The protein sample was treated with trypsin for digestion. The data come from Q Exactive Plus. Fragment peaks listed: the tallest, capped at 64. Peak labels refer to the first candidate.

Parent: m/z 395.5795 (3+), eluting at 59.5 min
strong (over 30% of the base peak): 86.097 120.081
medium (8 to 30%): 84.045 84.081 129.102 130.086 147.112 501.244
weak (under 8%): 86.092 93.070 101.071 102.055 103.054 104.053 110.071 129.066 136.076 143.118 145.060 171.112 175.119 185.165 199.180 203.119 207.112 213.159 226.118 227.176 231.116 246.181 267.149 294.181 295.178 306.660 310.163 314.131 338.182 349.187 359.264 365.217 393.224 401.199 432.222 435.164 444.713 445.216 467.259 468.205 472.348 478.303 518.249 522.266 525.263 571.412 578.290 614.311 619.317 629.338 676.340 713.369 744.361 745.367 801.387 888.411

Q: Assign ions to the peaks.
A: [(147.112, "y1 +K"), (246.181, "y2 +V"), (359.264, "y3 +I"), (472.348, "y4 +I"), (571.412, "y5 +V"), (614.311, "b6"), (129.102, "y1-H2O"), (130.086, "y1-NH3"), (525.263, "b5-H2O"), (314.131, "int(PDT)"), (84.081, "immonium K-NH3"), (86.097, "immonium L/I")]

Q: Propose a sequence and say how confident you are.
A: KPDTTAVIIVK (prob. 0.99)

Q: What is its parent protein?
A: 60S ribosomal protein L38, putative (PBANKA_0918100, A0A509AJP7), residues 17 to 27.

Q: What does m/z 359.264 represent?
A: The signal at m/z 359.264 corresponds to y3, namely the last 3 residues (IVK), charge 1+.

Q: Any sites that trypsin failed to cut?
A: Missed cleavages: none.